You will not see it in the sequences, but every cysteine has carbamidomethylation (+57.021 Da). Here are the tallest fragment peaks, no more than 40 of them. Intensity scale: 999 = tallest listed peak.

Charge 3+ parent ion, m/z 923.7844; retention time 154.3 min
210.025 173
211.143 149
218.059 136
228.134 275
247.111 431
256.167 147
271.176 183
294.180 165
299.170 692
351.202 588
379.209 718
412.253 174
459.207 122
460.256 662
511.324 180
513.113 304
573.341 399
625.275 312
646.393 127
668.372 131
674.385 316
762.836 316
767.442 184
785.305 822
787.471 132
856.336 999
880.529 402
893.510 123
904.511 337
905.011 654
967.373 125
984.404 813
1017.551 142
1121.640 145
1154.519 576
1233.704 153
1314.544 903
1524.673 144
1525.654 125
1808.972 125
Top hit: GLGAIVYITEIDPICGLQACMDGFR
Confidence: high, 99%
Mods: only the fixed ones | Molecular formula: C121H193N31O37S3 | Mass error: -0.8 ppm | Matched intensity: 61% | Protein: Adenosylhomocysteinase (NEMVEDRAFT_v1g192745, A7SRK8) | Protein's organism: Nematostella vectensis | Measured neutral mass: 2768.331 Da
Identified fragments:
379.209	y3 +GFR
625.275	y5 +MD
785.305	y6 +C
856.336	y7 +A
984.404	y8 +Q
1154.519	y10 +GL
1314.544	y11 +C
1524.673	y13 +PI
762.836	y13(2+)
228.134	b3 +GLG
299.170	b4 +A
412.253	b5 +I
511.324	b6 +V
674.385	b7 +Y
787.471	b8 +I
1017.551	b10 +TE
967.373	y8-NH3
271.176	a4
646.393	a7
211.143	int. PI
218.059	int. CG
459.207	int. TEID

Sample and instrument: The sample was taken from Nematostella vectensis. Proteins were digested with trypsin. Peptides were fragmented with HCD and the spectra were recorded on Q Exactive.